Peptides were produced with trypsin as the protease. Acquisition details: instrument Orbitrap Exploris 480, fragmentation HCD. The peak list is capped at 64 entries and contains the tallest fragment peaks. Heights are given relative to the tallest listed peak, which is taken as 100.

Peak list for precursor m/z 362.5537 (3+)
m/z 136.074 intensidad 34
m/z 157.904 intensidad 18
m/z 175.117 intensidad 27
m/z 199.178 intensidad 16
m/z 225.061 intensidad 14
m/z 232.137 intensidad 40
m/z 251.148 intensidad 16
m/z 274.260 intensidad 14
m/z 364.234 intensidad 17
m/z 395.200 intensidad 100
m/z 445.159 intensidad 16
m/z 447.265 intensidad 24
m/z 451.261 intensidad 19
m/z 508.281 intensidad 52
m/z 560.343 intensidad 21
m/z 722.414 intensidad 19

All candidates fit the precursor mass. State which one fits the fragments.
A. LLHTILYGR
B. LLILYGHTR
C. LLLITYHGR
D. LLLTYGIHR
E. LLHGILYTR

A, which is LLHTILYGR. Count of matched b and y ions: 6 for A, 1 for B, 2 for C, 1 for D and 3 for E.

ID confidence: almost certain, 99%
Interpreted peaks:
- immonium Y, 136.07
- y1, 175.12
- a2, 199.18
- y2, 232.14
- int(LH), 251.15
- b3, 364.23
- y3, 395.20
- b4-H2O, 447.27
- y4, 508.28
- b5-H2O, 560.34
- y6, 722.41